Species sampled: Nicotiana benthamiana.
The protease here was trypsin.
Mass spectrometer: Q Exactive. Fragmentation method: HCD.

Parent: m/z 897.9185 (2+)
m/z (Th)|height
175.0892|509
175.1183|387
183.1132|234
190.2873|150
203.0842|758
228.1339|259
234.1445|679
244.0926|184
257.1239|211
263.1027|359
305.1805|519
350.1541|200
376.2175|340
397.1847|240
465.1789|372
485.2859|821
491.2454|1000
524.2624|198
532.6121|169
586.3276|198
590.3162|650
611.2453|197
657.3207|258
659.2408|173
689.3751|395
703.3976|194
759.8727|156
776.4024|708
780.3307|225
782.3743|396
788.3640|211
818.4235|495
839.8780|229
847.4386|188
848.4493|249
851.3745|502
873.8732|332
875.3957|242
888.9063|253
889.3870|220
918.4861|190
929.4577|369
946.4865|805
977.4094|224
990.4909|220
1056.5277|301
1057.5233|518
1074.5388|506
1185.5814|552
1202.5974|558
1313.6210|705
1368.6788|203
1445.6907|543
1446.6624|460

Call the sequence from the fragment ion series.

Converting the precursor at m/z 897.9185 (2+) to neutral mass gives 1793.822 Da.

y ladder (C-terminus first), start = water + proton (19.018):
y2 234.1445: +215.1267 = maybe K + S; order not shown
y3 305.1805: +71.0360 = A
y4 376.2175: +71.0370 = A
y5 491.2454: +115.0279 = D
y6 590.3162: +99.0708 = V
y7 703.3976: +113.0814 = L/I
y8 818.4235: +115.0259 = D
y9 946.4865: +128.0630 = Q
y10 1074.5388: +128.0523 = Q
y11 1202.5974: +128.0586 = Q
y13 1445.6907: +243.0933 = maybe D + Q, or E + N, or G + W; order not shown
From the final y ion to the whole peptide (MH+): 349.14 = maybe W + Y; order not shown

Take a proton (1.007) as the start and read the b series from the N-terminus:
b2 203.0842: +202.0769 = maybe A + M, or D + S, or T + T; order not shown
b3 350.1541: +147.0699 = F
b4 465.1789: +115.0248 = D
b ion 977.4094: +512.2305 = an open gap

From b 465.1789, y 1202.5974 and the neutral mass: 128.06 = Q

Together the steps give [202.0769]FDQQQQDLVDAA[215.1267], with each open stretch written as its mass. I and L are not distinguished.

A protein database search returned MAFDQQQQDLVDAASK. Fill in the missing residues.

202.0769: MA, 202.078 by calculation
215.1267: SK, 215.127 by calculation
Its calculated mass is 1793.825 Da, and the precursor gives 1793.822.

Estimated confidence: very strong, 99%
Annotated peaks:
234.1445 → y2
305.1805 → y3
376.2175 → y4
491.2454 → y5
590.3162 → y6
703.3976 → y7
818.4235 → y8
946.4865 → y9
1074.5388 → y10
1202.5974 → y11
1445.6907 → y13
203.0842 → b2
350.1541 → b3
465.1789 → b4
977.4094 → b8
929.4577 → y9-NH3
1056.5277 → y10-H2O
1057.5233 → y10-NH3
1185.5814 → y11-NH3
1313.6210 → y12-NH3
657.3207 → y12-NH3++
788.3640 → y14-NH3++
175.0892 → a2
888.9063 → parent-H2O++
244.0926 → DQ internal
257.1239 → QQ internal
263.1027 → FD internal